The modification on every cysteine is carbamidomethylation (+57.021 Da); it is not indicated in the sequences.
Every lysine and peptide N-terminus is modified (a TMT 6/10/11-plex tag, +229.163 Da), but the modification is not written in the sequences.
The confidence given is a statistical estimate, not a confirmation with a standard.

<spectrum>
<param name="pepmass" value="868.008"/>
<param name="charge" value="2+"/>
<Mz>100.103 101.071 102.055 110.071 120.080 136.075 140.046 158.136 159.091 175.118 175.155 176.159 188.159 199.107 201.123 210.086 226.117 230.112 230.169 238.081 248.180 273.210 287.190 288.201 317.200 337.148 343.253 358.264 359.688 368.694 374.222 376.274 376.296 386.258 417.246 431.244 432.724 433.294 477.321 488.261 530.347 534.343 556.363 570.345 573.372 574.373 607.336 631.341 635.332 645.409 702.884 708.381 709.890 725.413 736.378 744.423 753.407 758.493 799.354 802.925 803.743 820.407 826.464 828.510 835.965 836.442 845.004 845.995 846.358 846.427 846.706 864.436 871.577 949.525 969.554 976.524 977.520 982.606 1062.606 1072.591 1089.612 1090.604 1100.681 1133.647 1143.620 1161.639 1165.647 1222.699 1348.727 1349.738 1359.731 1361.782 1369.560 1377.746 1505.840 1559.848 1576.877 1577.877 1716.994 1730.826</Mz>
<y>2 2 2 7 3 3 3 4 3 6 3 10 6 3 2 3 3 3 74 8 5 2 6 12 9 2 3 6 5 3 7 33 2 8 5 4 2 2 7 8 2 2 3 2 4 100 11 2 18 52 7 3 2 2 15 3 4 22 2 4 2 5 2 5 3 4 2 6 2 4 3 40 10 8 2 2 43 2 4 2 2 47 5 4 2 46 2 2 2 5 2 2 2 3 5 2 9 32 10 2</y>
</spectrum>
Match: SGGGFTQLLAPTK
Confidence: very strong, 99%
Could also be: -
Molecular formula: C73[13C]8H133N17[15N]2O22 | Monoisotopic mass: 1734.0082 Da | Share of listed intensity explained: 70% | Cleavages seen: 12 of 12 | Protein: EF-hand domain-containing protein (NEMVEDRAFT_v1g160849, A7RN85) | Position in protein: 283-295 | Species: Nematostella vectensis | Neutral mass: 1734.001 Da | Stretches of unproven order: none
Explained peaks:
376.274,y(1)+
477.321,y(2)+
574.373,y(3)+
645.409,y(4)+
758.493,y(5)+
871.577,y(6)+
1100.681,y(8)+
1361.782,y(11)+
317.200,b(1)+
374.222,b(2)+
431.244,b(3)+
488.261,b(4)+
635.332,b(5)+
736.378,b(6)+
864.436,b(7)+
977.520,b(8)+
1090.604,b(9)+
1161.639,b(10)+
1359.731,b(12)+
358.264,y(1)-H2O+
556.363,y(3)-H2O+
982.606,y(7)-NH3+
846.427,b(7)-H2O+
1072.591,b(9)-H2O+
1143.620,b(10)-H2O+
607.336,a(5)+
708.381,a(6)+
836.442,a(7)+
949.525,a(8)+
1062.606,a(9)+
1133.647,a(10)+
199.107,int. PT
230.112,int. TQ
101.071,imm Q
120.080,imm F
230.169,intact tag

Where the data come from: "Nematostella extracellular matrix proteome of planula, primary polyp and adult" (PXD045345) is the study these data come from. Sample species: Nematostella vectensis. Sample conditions: material: decellularized mesoglea (extracellular matrix). Cleaved with trypsin. Data acquired on Q Exactive.